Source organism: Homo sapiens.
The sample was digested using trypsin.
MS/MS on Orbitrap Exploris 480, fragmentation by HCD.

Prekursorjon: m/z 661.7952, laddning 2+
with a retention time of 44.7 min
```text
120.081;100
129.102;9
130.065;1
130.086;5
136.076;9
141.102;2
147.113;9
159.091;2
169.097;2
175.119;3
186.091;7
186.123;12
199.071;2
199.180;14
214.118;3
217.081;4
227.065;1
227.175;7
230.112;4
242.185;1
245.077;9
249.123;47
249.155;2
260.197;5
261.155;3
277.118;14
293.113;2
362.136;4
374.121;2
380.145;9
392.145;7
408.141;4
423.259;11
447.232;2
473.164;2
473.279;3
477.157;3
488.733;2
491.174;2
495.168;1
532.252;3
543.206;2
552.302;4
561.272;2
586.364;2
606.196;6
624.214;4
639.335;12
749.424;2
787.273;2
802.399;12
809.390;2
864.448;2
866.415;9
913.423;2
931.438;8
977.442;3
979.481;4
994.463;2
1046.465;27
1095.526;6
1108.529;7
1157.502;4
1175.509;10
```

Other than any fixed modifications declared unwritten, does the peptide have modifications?
No, none to report.

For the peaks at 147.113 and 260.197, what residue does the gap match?
With a residue mass of 113.084, leucine or isoleucine (L/I) matches the gap of 113.084.

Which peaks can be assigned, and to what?
* 147.113 = y1
* 260.197 = y2
* 423.259 = y3
* 552.302 = y4
* 639.335 = y5
* 802.399 = y6
* 931.438 = y7
* 1046.465 = y8
* 1175.509 = y9
* 277.118 = b2
* 392.145 = b3
* 129.102 = y1-H2O
* 130.086 = y1-NH3
* 242.185 = y2-H2O
* 913.423 = y7-H2O
* 1157.502 = y9-H2O
* 249.123 = a2
* 199.071 = internal SE-H2O
* 217.081 = internal SE
* 227.065 = internal ED-H2O
* 245.077 = internal ED
* 293.113 = internal EY
* 362.136 = internal EYS-H2O
* 374.121 = internal EDE
* 380.145 = internal EYS
* 408.141 = internal DEY
* 495.168 = internal DEYS
* 543.206 = internal YSEY
* 120.081 = immonium F
* 136.076 = immonium Y

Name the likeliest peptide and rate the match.
FEDEYSEYLK
Conf.: 99%
Probably mixed in: LLTQGFTNWNK/2 at m/z 661.35, with b2 227.175, y2 261.155, y3 447.232, y6 809.390, y7 866.415, y9 1095.526